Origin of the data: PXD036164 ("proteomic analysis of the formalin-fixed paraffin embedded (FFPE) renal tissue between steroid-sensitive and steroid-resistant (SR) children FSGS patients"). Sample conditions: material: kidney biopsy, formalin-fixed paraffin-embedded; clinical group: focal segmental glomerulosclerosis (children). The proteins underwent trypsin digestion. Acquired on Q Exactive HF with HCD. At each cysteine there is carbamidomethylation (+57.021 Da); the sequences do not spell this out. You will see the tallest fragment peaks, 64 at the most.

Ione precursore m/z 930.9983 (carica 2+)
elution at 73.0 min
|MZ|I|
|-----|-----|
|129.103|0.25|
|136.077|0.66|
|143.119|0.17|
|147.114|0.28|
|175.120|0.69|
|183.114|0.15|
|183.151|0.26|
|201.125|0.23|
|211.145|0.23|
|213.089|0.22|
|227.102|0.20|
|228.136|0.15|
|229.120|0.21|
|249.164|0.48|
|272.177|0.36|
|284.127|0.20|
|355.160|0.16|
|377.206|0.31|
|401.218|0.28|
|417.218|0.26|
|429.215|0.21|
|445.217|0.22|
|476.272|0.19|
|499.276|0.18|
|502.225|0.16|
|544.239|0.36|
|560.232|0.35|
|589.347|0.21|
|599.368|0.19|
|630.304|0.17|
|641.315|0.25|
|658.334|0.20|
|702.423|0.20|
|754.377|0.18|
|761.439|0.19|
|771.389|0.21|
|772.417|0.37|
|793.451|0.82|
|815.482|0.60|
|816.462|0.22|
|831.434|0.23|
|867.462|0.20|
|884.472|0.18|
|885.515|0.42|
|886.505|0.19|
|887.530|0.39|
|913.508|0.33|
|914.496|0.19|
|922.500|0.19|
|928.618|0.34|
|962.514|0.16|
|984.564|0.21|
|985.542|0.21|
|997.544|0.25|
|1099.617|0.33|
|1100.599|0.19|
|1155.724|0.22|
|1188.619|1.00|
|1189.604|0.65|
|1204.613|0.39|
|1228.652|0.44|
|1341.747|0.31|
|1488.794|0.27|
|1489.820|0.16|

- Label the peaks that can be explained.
  y1 +R (175.12), y6 (772.42), y7 +L (885.52), y8 +V (984.56), y9 +D (1099.62), y10 +E (1228.65), y11 +L (1341.75), y12 +F (1488.79), b4-H2O (355.16), b5-H2O (502.23)

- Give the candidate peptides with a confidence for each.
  {"GDVTFLEDVLNEIQLR": "99%"}

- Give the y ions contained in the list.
  y1, y6, y7, y8, y9, y10, y11 and y12.